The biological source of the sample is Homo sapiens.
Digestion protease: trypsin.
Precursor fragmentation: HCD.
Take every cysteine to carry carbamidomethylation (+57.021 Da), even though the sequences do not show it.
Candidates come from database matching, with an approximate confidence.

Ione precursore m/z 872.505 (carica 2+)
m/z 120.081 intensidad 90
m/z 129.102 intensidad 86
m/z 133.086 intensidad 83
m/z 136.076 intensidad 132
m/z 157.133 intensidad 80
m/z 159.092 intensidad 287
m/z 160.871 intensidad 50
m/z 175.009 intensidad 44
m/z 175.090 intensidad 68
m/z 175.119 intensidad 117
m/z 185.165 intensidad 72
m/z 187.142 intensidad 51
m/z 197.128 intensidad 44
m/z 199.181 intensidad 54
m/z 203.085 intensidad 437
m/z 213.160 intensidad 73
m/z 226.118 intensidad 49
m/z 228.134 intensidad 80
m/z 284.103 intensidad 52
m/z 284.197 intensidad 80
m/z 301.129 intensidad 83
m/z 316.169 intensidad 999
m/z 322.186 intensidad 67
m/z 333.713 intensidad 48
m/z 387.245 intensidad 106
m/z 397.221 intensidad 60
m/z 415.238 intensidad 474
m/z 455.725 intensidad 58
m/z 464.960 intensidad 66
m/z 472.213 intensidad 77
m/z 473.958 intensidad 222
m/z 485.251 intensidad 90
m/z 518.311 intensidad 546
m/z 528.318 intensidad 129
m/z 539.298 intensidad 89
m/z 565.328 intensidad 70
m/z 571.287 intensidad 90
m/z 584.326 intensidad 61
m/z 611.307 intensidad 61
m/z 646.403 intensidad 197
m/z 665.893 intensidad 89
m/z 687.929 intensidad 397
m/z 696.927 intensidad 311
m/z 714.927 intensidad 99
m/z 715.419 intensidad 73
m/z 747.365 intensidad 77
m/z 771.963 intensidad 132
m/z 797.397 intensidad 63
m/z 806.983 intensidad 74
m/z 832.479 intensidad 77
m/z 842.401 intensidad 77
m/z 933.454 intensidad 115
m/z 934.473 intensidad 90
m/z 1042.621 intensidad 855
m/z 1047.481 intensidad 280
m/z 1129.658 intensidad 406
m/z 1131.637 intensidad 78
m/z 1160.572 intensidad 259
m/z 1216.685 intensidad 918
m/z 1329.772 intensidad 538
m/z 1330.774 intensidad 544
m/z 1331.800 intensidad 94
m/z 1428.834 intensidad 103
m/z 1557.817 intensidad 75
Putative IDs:
- MALVLSSPLWKPVFR 99%
Elemental formula: C84H134N20O18S
Backbone bonds with an ion: 12 of 14
Taxon: Homo sapiens
Peaks accounted for: Imm-F 120.08, Imm-W 159.09, a2 175.09, y1 175.12, int. LV-CO 185.17, int. PV 197.13, b2 203.09, int. LV 213.16, int. ALV 284.20, b3 316.17, y2 322.19, a4 387.25, b4-H2O 397.22, b4 415.24, y4 518.31, b5 528.32, y9²⁺ 565.33, y5 646.40, y12²⁺ 714.93, y14²⁺ 806.98, y6 832.48, y8 1042.62, y9 1129.66, y10 1216.69, y11 1329.77, y11 M+1 1330.77, y12 1428.83